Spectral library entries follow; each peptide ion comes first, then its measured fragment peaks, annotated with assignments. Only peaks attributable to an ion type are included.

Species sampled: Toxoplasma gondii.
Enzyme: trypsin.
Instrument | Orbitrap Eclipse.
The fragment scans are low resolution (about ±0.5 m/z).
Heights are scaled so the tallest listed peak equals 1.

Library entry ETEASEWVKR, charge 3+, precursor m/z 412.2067
1. 102.1  0.68 <a(1)>
2. 157.2  0.53 <y(1)-H2O>
3. 159.1  0.61 <imm. W>
4. 175.1  0.98 <y(1)>
5. 203.1  0.21 <a(2)>
6. 213.1  0.29 <b(2)-H2O>
7. 303.2  0.26 <y(2)>
8. 359.2  0.32 <y(5) 2+>
9. 402.4  1.00 <y(3)>
10. 438.3  0.41 <y(7) 2+>
11. 588.4  0.97 <y(4)>
12. 717.6  0.27 <y(5)>
13. 804.5  0.23 <y(6)>
14. 875.5  0.18 <y(7)>
Confidence: 99%

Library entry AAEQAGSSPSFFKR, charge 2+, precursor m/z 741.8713
1. 143.1  0.25 <b(2)>
2. 175.2  0.24 <y(1)>
3. 272.2  0.19 <b(3)>
4. 303.3  0.07 <y(2)>
5. 382.2  0.08 <b(4)-H2O>
6. 400.3  0.26 <b(4)>
7. 401.2  0.07 <b(4) iso1>
8. 443.3  0.07 <a(5)>
9. 450.3  0.10 <y(3)>
10. 454.2  0.06 <b(5)-NH3>
11. 471.3  0.15 <b(5)>
12. 507.0  0.07 <y(9) 2+>
13. 528.4  0.08 <b(6)>
14. 542.5  0.14 <y(10) 2+>
15. 597.7  0.50 <y(11)-H2O 2+ or y(4)>
16. 598.4  0.23 <b(7)-NH3>
17. 606.6  0.25 <y(11) 2+>
18. 615.5  0.06 <b(7)>
19. 671.2  0.20 <y(12) 2+>
20. 684.5  0.21 <y(5)>
21. 685.5  0.11 <y(5) iso1>
22. 706.6  0.13 <y(13) 2+>
23. 733.3  0.31 <precursor-H2O 2+>
24. 781.6  0.54 <y(6)>
25. 782.5  0.30 <y(6) iso1>
26. 868.5  0.29 <y(7)>
27. 955.6  0.23 <y(8)>
28. 995.6  0.07 <y(9)-NH3>
29. 1012.7  1.00 <y(9)>
30. 1013.7  0.77 <y(9) iso1>
31. 1083.7  0.72 <y(10)>
32. 1084.7  0.52 <y(10) iso1>
33. 1211.7  0.11 <y(11)>
Confidence: 99%

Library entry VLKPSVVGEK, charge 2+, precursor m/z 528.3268
1. 86.1  0.08 <imm. L/I>
2. 129.1  0.83 <y(1)-H2O>
3. 147.1  0.05 <y(1)>
4. 185.2  0.25 <a(2)>
5. 213.2  0.08 <b(2)>
6. 333.3  0.06 <y(3)>
7. 358.2  0.03 <y(7) 2+>
8. 414.3  0.04 <y(4)-H2O>
9. 422.4  0.38 <y(8) 2+>
10. 432.3  0.06 <y(4)>
11. 433.2  0.01 <y(4) iso1>
12. 479.0  0.06 <y(9) 2+>
13. 531.4  0.02 <y(5)>
14. 618.4  0.06 <y(6)>
15. 619.4  0.01 <y(6) iso1>
16. 697.5  0.06 <y(7)-H2O>
17. 715.5  1.00 <y(7)>
18. 716.5  0.36 <y(7) iso1>
19. 843.6  0.23 <y(8)>
20. 844.6  0.11 <y(8) iso1>
21. 956.7  0.03 <y(9)>
22. 957.7  0.01 <y(9) iso1>
Confidence: 99%

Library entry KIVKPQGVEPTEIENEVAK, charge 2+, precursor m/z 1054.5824
1. 129.1  0.76 <y(1)-H2O>
2. 341.3  0.59 <b(3)>
3. 446.3  0.20 <y(4)>
4. 469.4  0.77 <b(4)>
5. 560.4  0.17 <y(5)>
6. 689.3  0.15 <y(6)>
7. 802.4  0.27 <y(7)>
8. 803.5  0.16 <y(7) iso1>
9. 820.7  0.46 <y(15) 2+>
10. 850.6  0.20 <b(8)>
11. 884.7  0.68 <y(16) 2+>
12. 896.9  0.43 <b(16) 2+>
13. 934.3  0.36 <y(17) 2+>
14. 946.3  0.58 <b(17) 2+>
15. 979.9  0.32 <b(9)>
16. 990.8  0.31 <y(18) 2+>
17. 1129.7  0.37 <y(10)>
18. 1130.7  0.23 <y(10) iso1>
19. 1258.7  0.17 <y(11)>
20. 1306.8  0.22 <b(12)>
21. 1531.9  0.13 <b(14)-NH3>
22. 1622.9  0.16 <y(15)-NH3>
23. 1640.0  1.00 <y(15)>
24. 1641.0  0.75 <y(15) iso1>
Confidence: 99%